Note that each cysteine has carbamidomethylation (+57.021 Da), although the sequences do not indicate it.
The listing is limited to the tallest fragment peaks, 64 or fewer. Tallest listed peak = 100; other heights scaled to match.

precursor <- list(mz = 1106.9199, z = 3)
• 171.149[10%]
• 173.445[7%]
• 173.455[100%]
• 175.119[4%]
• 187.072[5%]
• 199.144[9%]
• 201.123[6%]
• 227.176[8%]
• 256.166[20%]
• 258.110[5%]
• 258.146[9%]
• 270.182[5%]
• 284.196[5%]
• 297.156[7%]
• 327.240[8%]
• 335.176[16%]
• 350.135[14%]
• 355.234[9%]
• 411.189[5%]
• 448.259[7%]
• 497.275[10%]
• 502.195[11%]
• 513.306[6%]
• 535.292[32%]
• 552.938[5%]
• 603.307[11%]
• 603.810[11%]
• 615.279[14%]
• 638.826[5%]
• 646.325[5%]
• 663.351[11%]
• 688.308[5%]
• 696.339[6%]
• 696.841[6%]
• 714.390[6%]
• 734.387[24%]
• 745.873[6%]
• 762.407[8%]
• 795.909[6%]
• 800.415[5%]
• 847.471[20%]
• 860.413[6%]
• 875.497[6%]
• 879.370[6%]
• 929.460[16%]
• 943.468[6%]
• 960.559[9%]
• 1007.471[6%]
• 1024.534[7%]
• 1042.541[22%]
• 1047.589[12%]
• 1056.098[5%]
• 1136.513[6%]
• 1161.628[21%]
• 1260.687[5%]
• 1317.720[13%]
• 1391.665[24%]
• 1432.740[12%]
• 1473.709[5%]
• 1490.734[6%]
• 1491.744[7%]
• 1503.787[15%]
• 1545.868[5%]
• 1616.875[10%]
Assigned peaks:
y3 +GMK 335.176
y4 +L 448.259
y5 +S 535.292
y6 +Q 663.351
y7 +A 734.387
y8 +L 847.471
y9 +L 960.559
y10 +S 1047.589
y11 +N 1161.628
y12 +V 1260.687
y13 +G 1317.720
y14 +D 1432.740
y15 +A 1503.787
y16 +L 1616.875
b2 +VV 199.144
b3 +G 256.166
b4 +V 355.234
b6 +SA 513.306
b9 +TGE 800.415
b10 +E 929.460
b11 +L 1042.541
b14 +YAD 1391.665
b15 +V 1490.734
y6-NH3 646.325
b11-H2O 1024.534
a2 171.149
a4 327.240
int GE 187.072
int SL 201.123
int IL 227.176
int VSA 258.146
int YAD 350.135
b15 iso1 1491.744
Candidate peptides: {"VVGVSATGEELYADVVILADGVNSLLAQSLGMK": "99%"}
Mods: none | Chemical formula: C146H244N36O49S | Theoretical neutral mass: 3317.7429 Da | Explained intensity: 57% | Backbone bonds with an ion: 23 of 32 | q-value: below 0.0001 | From protein: FAD dependent oxidoreductase (fixC, D5REM2) | Protein positions: 142-174 | Taxon: Fusobacterium nucleatum | Neutral mass: 3317.738 Da

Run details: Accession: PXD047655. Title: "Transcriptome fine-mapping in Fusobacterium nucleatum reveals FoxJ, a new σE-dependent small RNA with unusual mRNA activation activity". Sample: Fusobacterium nucleatum subsp. nucleatum ATCC 23726. Sample details: strain: ATCC 23726; material: cells; genome: NZ_CP028109.1. Digestion protease: trypsin. Instrument: Orbitrap Fusion; fragmentation: HCD.